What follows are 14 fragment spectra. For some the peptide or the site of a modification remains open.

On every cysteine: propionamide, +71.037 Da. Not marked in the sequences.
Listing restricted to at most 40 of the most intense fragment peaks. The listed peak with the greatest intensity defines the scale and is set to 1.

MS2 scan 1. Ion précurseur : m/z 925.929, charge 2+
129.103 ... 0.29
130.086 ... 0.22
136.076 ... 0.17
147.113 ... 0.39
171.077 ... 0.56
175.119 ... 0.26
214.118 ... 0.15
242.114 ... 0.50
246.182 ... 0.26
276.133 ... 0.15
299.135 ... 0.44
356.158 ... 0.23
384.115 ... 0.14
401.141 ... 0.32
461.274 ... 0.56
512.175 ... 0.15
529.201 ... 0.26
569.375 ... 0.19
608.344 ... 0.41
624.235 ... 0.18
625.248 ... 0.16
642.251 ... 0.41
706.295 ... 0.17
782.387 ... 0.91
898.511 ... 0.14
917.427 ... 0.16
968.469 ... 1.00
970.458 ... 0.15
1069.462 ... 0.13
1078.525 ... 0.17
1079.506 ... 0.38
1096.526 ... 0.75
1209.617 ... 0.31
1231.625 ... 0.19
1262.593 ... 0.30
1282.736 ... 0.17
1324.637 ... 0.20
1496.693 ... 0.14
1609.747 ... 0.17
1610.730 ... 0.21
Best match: [Acetyl]-AGAGGGNDIQWCFSQVK
Posterior probability: 99%
Theoretical neutral mass: 1849.8417 Da | Share of listed intensity explained: 71% | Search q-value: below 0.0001 | Order taken from the database: A1-G2, G6-N7, S14-Q15
Peak annotations: 129.103 is y1-H2O, 130.086 is y1-NH3, 147.113 is y1, 171.077 is b2, 214.118 is a3, 242.114 is b3, 246.182 is y2, 299.135 is b4, 356.158 is b5, 461.274 is y4, 608.344 is y5, 624.235 is b8-H2O, 642.251 is b8, 782.387 is y6, 968.469 is y7, 1069.462 is b11, 1078.525 is y8-H2O, 1079.506 is y8-NH3, 1096.526 is y8, 1209.617 is y9, 1324.637 is y10, 1609.747 is y14

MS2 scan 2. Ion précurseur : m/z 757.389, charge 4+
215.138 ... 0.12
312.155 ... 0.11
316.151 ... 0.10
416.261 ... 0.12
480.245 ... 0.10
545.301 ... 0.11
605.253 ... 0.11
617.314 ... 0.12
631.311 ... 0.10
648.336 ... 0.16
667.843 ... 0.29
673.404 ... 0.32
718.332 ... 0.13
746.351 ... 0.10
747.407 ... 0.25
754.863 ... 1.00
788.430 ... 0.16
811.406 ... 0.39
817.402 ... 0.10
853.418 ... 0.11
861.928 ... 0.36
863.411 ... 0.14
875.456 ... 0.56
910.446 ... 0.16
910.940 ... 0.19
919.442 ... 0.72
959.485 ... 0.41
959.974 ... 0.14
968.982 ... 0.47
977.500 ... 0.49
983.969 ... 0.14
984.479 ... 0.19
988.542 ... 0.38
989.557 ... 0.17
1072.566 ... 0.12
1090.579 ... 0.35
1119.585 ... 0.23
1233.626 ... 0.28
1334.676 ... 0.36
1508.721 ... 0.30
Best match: VKEYQVETIVDTLCTNMLSDKEQLR
Posterior probability: 99%
Theoretical neutral mass: 3025.5100 Da | Share of listed intensity explained: 89% | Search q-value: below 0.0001 | Order taken from the database: V1-Q5, E7-T8, Q23-R25
Peak annotations: 215.138 is internal-TI, 316.151 is internal-VDT, 416.261 is y3, 480.245 is b8-H2O^2+, 545.301 is y4, 617.314 is y10^2+, 631.311 is b5-NH3, 648.336 is b5, 667.843 is y11^2+, 673.404 is y5, 746.351 is y12-NH3^2+, 747.407 is b6, 754.863 is y12^2+, 788.430 is y6, 811.406 is y13^2+, 853.418 is y14-NH3^2+, 861.928 is y14^2+, 875.456 is y7, 910.446 is y15-H2O^2+, 910.940 is y15-NH3^2+, 919.442 is y15^2+, 959.485 is b8-H2O, 959.974 is y16-H2O^2+, 968.982 is y16^2+, 977.500 is b8, 988.542 is y8, 1072.566 is b9-H2O, 1090.579 is b9, 1119.585 is y9, 1233.626 is y10, 1334.676 is y11, 1508.721 is y12

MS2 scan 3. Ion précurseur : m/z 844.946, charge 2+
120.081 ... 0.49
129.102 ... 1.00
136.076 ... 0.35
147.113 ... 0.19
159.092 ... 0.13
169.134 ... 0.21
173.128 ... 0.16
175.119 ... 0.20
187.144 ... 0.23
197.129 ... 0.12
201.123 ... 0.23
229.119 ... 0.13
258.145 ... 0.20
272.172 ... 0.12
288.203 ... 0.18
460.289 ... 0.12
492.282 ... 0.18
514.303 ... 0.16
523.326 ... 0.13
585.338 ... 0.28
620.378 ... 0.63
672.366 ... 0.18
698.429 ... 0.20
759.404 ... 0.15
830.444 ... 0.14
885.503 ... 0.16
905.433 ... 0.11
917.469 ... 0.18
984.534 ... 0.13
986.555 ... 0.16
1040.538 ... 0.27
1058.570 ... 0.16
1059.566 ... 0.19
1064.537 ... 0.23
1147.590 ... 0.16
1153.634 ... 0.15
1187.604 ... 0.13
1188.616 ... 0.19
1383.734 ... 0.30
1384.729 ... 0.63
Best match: SISTFLGTLENEHLK
Posterior probability: 90%
Theoretical neutral mass: 1687.8781 Da | Share of listed intensity explained: 37% | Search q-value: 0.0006 | Order taken from the database: S1-I2, S3-F5, G7-L14
Peak annotations: 120.081 is imm(F), 129.102 is y1-H2O, 147.113 is y1, 173.128 is a2, 201.123 is b2, 1040.538 is y9, 1153.634 is y10, 1383.734 is y12-H2O, 1384.729 is y12-NH3

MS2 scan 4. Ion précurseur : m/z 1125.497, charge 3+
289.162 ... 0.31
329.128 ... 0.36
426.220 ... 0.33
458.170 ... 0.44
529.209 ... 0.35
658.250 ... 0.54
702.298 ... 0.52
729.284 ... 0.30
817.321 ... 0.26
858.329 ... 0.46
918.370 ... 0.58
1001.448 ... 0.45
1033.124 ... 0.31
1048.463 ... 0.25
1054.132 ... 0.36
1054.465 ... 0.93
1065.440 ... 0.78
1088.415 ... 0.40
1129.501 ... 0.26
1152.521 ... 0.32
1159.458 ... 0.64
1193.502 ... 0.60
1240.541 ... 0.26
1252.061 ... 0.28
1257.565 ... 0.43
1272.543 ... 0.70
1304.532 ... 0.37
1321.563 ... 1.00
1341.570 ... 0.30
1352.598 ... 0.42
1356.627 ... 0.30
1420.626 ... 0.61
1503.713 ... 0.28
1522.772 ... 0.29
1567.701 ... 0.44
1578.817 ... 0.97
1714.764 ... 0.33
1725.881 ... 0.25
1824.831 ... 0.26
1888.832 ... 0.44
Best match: LTPGCEAEAETEAICFFVQQFTDM[Oxidation]EHNR
Posterior probability: 99%
Theoretical neutral mass: 3373.4690 Da | Share of listed intensity explained: 62% | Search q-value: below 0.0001 | Order taken from the database: L1-E8, A9-A13, M24-E25, N27-R28
Peak annotations: 289.162 is y2, 329.128 is internal-PGC, 426.220 is y3, 458.170 is internal-PGCE, 529.209 is internal-PGCEA, 658.250 is internal-PGCEAE, 702.298 is y5, 817.321 is y6, 918.370 is y7, 1001.448 is y15^2+, 1054.465 is b10-H2O, 1065.440 is y8, 1129.501 is y9-CH4SO, 1193.502 is y9, 1252.061 is y20^2+, 1257.565 is y10-CH4SO, 1304.532 is y10-NH3, 1321.563 is y10, 1356.627 is y11-CH4SO, 1420.626 is y11, 1567.701 is y12, 1714.764 is y13, 1888.832 is y14

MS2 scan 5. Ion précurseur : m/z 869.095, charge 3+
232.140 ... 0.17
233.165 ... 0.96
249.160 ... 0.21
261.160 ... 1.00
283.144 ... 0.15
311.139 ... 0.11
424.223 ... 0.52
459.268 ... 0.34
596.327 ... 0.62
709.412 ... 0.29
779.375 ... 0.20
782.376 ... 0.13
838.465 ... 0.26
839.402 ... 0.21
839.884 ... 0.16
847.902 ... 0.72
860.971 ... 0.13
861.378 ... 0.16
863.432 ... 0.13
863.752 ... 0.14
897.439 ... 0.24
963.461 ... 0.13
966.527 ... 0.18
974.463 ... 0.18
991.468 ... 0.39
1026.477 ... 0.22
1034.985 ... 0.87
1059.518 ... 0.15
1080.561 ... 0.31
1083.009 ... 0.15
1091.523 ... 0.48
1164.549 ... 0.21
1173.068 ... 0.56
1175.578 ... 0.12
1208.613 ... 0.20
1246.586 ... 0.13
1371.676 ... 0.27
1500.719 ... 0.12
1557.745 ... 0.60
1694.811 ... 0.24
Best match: LFYLSGMVHGEYQNQEIHNLGR
Posterior probability: 99%
Theoretical neutral mass: 2604.2543 Da | Share of listed intensity explained: 82% | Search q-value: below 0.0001 | Order taken from the database: G6-M7, N14-E16, N19-L20, G21-R22
Peak annotations: 232.140 is y2, 233.165 is a2, 261.160 is b2, 283.144 is internal-FY-CO, 311.139 is internal-FY, 424.223 is b3, 459.268 is y4, 596.327 is y5, 709.412 is y6, 779.375 is y13^2+, 782.376 is y20^3+, 847.902 is y14^2+, 897.439 is y15^2+, 991.468 is y17^2+, 1026.477 is y18-NH3^2+, 1034.985 is y18^2+, 1080.561 is y9, 1083.009 is y19-NH3^2+, 1091.523 is y19^2+, 1164.549 is y20-NH3^2+, 1173.068 is y20^2+, 1208.613 is y10, 1246.586 is y21^2+, 1371.676 is y11, 1500.719 is y12, 1557.745 is y13, 1694.811 is y14

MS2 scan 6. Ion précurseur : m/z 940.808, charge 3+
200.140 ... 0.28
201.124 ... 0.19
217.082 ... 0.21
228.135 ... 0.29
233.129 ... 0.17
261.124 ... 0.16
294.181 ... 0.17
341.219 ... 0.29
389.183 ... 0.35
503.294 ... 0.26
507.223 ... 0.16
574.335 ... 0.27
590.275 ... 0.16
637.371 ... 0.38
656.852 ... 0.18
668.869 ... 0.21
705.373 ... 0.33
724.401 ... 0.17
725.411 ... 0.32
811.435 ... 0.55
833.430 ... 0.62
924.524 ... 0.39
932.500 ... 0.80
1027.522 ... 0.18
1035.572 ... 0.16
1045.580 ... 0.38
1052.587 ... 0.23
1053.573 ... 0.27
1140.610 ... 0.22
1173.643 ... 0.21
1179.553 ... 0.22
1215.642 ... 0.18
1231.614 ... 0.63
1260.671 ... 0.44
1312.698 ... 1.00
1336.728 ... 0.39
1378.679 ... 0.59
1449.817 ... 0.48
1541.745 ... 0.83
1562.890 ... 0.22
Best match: TDLPFFDTCVANLPYQISSPFVFK
Posterior probability: 90%
Theoretical neutral mass: 2819.3880 Da | Share of listed intensity explained: 29% | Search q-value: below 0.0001 | Order taken from the database: T1-D2, L3-L13, P20-V22, F23-K24
Peak annotations: 217.082 is b2, 294.181 is y2, 389.183 is internal-PYQ, 507.223 is internal-PFFD, 637.371 is y5, 656.852 is y11^2+, 724.401 is y6, 811.435 is y7, 924.524 is y8, 1052.587 is y9, 1215.642 is y10, 1312.698 is y11

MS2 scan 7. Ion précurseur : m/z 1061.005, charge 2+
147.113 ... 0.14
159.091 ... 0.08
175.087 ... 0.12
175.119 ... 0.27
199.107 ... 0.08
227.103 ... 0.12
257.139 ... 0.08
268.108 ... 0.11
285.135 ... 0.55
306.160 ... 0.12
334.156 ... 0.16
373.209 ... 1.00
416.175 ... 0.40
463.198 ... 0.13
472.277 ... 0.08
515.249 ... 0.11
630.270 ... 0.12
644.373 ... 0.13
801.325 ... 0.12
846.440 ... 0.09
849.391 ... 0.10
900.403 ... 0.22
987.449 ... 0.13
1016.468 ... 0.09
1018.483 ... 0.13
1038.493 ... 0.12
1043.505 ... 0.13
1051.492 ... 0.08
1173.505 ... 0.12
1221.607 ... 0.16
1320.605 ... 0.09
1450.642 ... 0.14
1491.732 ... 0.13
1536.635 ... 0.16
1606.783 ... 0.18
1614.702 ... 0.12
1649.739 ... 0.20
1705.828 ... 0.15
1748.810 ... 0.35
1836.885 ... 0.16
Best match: FHMVDGNVSGEFTDLVPEK
Posterior probability: 99%
Theoretical neutral mass: 2119.9885 Da | Share of listed intensity explained: 68% | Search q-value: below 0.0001 | Order taken from the database: F1-H2, G6-N7, G10-E11, F12-D14, P17-E18
Peak annotations: 147.113 is y1, 199.107 is internal-PE-CO, 227.103 is internal-PE, 257.139 is a2, 285.135 is b2, 373.209 is y3, 416.175 is b3, 472.277 is y4, 515.249 is b4, 630.270 is b5, 801.325 is b7, 900.403 is b8, 987.449 is b9, 1173.505 is b11, 1221.607 is y11, 1491.732 is y14, 1536.635 is b14, 1606.783 is y15, 1649.739 is b15, 1705.828 is y16, 1748.810 is b16, 1836.885 is y17

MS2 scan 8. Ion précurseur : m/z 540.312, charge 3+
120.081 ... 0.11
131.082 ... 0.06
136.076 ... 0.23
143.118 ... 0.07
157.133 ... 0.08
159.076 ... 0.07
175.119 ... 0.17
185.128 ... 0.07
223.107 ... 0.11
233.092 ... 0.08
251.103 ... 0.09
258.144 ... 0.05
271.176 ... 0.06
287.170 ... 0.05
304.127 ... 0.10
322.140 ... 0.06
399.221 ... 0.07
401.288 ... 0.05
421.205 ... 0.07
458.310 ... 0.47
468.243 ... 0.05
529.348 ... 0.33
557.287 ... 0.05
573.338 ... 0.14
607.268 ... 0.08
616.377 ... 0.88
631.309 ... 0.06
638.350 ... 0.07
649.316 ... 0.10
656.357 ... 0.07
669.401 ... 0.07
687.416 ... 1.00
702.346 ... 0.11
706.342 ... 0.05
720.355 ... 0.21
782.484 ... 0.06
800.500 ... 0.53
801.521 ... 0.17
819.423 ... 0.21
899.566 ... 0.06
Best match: YSAVLDAVIASAGLLR
Posterior probability: 99%
Theoretical neutral mass: 1617.9090 Da | Share of listed intensity explained: 85% | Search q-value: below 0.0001 | Order taken from the database: Y1-S2, L5-D6
Peak annotations: 131.082 is internal-SA-CO, 136.076 is imm(Y), 157.133 is internal-IA-CO, 159.076 is internal-SA, 175.119 is y1, 185.128 is internal-IA, 223.107 is a2, 233.092 is b2-H2O, 251.103 is b2, 258.144 is internal-SAV, 271.176 is y2-NH3, 304.127 is b3-H2O, 322.140 is b3, 401.288 is y3, 421.205 is b4, 458.310 is y4, 529.348 is y5, 616.377 is y6, 631.309 is b6-H2O, 649.316 is b6, 669.401 is y7-H2O, 687.416 is y7, 702.346 is b7-H2O, 720.355 is b7, 782.484 is y8-H2O, 800.500 is y8, 819.423 is b8, 899.566 is y9

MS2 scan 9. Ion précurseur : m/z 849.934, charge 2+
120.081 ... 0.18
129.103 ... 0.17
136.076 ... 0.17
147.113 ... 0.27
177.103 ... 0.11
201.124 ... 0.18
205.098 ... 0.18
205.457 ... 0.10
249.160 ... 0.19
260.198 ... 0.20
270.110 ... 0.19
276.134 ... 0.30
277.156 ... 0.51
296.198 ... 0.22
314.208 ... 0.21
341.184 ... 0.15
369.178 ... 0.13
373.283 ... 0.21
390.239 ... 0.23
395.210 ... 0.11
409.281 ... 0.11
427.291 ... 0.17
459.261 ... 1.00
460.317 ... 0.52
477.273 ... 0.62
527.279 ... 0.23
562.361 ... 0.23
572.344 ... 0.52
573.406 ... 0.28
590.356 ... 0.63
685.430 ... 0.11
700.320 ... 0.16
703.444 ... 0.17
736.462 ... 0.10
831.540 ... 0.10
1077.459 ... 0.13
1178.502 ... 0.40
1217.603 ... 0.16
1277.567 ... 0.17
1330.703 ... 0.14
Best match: DPGVITYDLPTPPGEK
Posterior probability: 90%
Theoretical neutral mass: 1697.8512 Da | Share of listed intensity explained: 16% | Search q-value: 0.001 | Order taken from the database: D1-G3, T6-T11, P12-E15
Peak annotations: 129.103 is y1-H2O, 136.076 is imm(Y), 147.113 is y1, 270.110 is b3, 341.184 is a4, 369.178 is b4, 527.279 is y5, 1217.603 is y11, 1330.703 is y12

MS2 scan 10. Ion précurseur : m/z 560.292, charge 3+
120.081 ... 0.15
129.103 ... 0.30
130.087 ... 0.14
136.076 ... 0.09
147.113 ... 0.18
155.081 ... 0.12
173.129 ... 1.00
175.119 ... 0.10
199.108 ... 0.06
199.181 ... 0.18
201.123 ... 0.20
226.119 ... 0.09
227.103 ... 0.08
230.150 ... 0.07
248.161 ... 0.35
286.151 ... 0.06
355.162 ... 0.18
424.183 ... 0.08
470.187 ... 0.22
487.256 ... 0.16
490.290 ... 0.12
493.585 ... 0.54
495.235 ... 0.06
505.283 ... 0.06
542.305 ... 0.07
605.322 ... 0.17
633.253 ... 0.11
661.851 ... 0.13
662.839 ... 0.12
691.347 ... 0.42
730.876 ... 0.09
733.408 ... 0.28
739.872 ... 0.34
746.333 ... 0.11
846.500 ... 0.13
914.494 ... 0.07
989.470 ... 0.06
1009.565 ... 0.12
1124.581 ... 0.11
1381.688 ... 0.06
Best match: SLPGAEDYIKDLETK
Posterior probability: 99%
Theoretical neutral mass: 1677.8461 Da | Share of listed intensity explained: 80% | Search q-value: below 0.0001 | Order taken from the database: S1-L2, A5-E6, L12-E13
Peak annotations: 129.103 is y1-H2O, 130.087 is y1-NH3, 136.076 is imm(Y), 147.113 is y1, 155.081 is internal-PG, 173.129 is a2, 201.123 is b2, 226.119 is internal-PGA, 230.150 is y2-H2O, 248.161 is y2, 355.162 is internal-PGAE, 470.187 is internal-PGAED, 490.290 is y4, 493.585 is y13^3+, 505.283 is y8^2+, 605.322 is y5, 633.253 is internal-PGAEDY, 662.839 is y11^2+, 691.347 is y12^2+, 730.876 is y13-H2O^2+, 733.408 is y6, 739.872 is y13^2+, 846.500 is y7, 1009.565 is y8, 1124.581 is y9, 1381.688 is y12

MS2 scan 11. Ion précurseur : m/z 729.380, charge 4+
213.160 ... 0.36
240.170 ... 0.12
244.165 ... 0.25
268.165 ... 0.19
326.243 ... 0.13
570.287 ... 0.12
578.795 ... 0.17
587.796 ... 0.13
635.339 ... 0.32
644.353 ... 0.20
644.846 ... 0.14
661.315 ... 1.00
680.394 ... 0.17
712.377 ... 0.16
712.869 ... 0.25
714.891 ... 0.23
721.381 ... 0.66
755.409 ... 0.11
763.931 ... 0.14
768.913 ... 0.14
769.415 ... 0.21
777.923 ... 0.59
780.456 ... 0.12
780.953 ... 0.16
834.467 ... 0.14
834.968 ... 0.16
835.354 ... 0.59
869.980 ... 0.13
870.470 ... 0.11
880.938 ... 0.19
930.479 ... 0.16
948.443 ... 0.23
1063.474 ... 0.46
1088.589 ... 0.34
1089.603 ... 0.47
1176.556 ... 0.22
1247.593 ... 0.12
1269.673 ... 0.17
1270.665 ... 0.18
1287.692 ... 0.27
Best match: QVASHVGLHSASIPGILALDLCPSDTNK
Posterior probability: 90%
Theoretical neutral mass: 2913.5018 Da | Share of listed intensity explained: 67% | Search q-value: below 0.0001 | Order taken from the database: Q1-S12, P14-G15, P23-K28
Peak annotations: 268.165 is internal-IPG, 578.795 is b12-H2O^2+, 587.796 is b12^2+, 635.339 is b13-H2O^2+, 644.353 is b13^2+, 661.315 is y6, 712.377 is b15-H2O^2+, 712.869 is b15-NH3^2+, 721.381 is b15^2+, 768.913 is b16-H2O^2+, 769.415 is b16-NH3^2+, 777.923 is b16^2+, 834.467 is b17^2+, 834.968 is b17^2+ iso1, 835.354 is y7, 869.980 is b18^2+, 948.443 is y8, 1063.474 is y9, 1176.556 is y10, 1247.593 is y11, 1269.673 is b13-H2O, 1270.665 is b13-NH3, 1287.692 is b13

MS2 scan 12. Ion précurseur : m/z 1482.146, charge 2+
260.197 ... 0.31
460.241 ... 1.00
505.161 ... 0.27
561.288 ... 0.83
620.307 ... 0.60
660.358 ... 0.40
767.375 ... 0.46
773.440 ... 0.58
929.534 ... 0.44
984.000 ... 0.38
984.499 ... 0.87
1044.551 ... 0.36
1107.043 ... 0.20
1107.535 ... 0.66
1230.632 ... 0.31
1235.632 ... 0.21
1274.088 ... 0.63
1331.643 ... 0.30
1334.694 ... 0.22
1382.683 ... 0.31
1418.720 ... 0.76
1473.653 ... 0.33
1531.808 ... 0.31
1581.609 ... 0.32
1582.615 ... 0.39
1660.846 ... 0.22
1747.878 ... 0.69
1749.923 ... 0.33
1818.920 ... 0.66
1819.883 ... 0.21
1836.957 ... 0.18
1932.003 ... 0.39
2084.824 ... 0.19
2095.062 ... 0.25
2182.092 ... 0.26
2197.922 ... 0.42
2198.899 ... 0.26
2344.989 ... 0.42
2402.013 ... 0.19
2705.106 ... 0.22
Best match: [Acetyl]-MEDSMDMDMSPLRPQNYLFGCELK
Posterior probability: 90%
Theoretical neutral mass: 2962.2679 Da | Share of listed intensity explained: 29% | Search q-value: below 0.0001 | Order taken from the database: M1-S4, M5-D6, M7-D8, M9-R13, P14-L18, G20-E22, L23-K24
Peak annotations: 260.197 is y2, 505.161 is b4, 620.307 is y5, 767.375 is y6, 984.000 is y16^2+, 984.499 is y16^2+ iso1, 1107.043 is y18^2+, 1382.683 is y11, 1581.609 is b13, 1582.615 is b13 iso1, 1818.920 is y15-NH3

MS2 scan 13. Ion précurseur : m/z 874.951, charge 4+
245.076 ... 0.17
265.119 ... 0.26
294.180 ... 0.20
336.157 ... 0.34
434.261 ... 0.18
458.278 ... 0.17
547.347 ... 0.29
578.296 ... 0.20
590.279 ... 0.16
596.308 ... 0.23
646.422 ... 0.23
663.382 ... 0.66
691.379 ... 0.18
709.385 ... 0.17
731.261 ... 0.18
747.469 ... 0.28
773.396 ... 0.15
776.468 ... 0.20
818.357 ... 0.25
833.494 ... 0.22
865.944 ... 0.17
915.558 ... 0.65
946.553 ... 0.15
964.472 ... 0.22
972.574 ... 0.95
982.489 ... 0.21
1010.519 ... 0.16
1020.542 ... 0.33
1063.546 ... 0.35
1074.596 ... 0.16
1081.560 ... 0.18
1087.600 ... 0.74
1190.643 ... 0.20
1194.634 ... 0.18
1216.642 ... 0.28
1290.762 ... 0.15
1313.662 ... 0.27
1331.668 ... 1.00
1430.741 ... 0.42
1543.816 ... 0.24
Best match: IPYSEPMPLSFEEKPVYIQDLDEIGQLAFK
Posterior probability: 60%
Next best: another sequence or form, probability 40%
Peak annotations: 294.180 is y2, 590.279 is b5, 663.382 is y6, 776.468 is y7, 1010.519 is b9-H2O, 1020.542 is y9, 1331.668 is y23-NH3^2+

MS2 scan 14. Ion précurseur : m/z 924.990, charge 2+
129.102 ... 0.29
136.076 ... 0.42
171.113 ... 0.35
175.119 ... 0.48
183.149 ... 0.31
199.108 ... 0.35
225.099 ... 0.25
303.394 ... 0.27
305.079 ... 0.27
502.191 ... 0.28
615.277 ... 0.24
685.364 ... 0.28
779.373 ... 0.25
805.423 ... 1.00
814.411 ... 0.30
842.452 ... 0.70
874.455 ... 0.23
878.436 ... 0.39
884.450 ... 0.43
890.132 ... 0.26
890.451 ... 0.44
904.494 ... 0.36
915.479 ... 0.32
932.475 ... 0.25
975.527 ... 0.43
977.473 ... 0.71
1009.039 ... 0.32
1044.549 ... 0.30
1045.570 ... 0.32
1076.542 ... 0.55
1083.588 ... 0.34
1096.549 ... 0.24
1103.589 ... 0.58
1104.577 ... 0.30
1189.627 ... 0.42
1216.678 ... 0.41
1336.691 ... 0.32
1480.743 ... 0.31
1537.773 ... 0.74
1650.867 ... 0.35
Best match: TPLGGSFLVYESFLYR
Posterior probability: 90%
Theoretical neutral mass: 1847.9458 Da | Share of listed intensity explained: 38% | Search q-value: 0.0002 | Order taken from the database: G5-S6, S12-Y15
Peak annotations: 136.076 is imm(Y), 171.113 is a2, 175.119 is y1, 199.108 is b2, 685.364 is y5, 814.411 is y6, 874.455 is y15^2+, 977.473 is y7, 1076.542 is y8, 1189.627 is y9, 1336.691 is y10, 1480.743 is y12, 1537.773 is y13, 1650.867 is y14

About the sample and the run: The biological material was derived from Homo sapiens. Cleaved with trypsin. Run on Q Exactive HF, fragmented with HCD.